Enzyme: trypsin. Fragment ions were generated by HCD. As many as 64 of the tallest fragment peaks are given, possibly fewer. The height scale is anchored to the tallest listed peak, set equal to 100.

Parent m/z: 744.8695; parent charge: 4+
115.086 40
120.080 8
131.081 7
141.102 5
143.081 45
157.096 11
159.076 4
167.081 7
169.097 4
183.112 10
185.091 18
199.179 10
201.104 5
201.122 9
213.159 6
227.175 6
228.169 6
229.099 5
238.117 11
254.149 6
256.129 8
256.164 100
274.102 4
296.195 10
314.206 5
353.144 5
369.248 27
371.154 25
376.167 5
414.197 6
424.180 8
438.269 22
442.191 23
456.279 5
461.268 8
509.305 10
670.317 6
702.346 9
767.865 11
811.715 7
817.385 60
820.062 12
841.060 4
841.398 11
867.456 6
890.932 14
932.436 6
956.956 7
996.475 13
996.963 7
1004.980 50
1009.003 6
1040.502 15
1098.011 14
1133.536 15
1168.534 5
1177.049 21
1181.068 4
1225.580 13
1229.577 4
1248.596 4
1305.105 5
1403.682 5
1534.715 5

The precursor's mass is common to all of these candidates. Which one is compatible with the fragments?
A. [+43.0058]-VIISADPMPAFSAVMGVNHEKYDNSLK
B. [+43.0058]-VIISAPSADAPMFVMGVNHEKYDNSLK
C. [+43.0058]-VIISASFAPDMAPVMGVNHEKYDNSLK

Choose B, [+43.0058]-VIISAPSADAPMFVMGVNHEKYDNSLK. b and y ions matched in the spectrum: 14 for A, 19 for B and 14 for C.

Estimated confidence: 99%
Assignments: 256.164 b2; 817.385 y22^3; 1004.980 y17^2; 143.081 b1; 115.086 a1; 369.248 b3; 371.154 internal PSAD; 442.191 internal PSADA; 438.269 b4-18; 1177.049 y21^2; 185.091 internal PS; 1040.502 y18^2; 890.932 y15^2; 1098.011 y19^2; 1225.580 y22^2; 996.475 y17-17^2; 238.117 internal SAP-18; 157.096 internal GV; 767.865 y13^2; 841.398 y23^3+i; 183.112 internal IS-18; 509.305 b5-18; 199.179 internal II-28; 296.195 internal IIS-18; 702.346 y12^2; 201.122 internal IS; 461.268 y4; 120.080 Imm-F; 256.129 internal SAP; 131.081 internal SA-28; 167.081 internal PS-18; 228.169 a2; 670.317 y17^3; 867.456 y7; 227.175 internal II; 229.099 internal PM; 1403.682 y12; 141.102 internal AP-28; 376.167 internal PMF; 1534.715 y13; 456.279 b4; 201.104 internal PM-28; 314.206 internal IIS; 1168.534 y21-17^2; 841.060 y23^3; 274.102 internal SAD; 159.076 internal SA; 169.097 internal AP; 1229.577 y10-18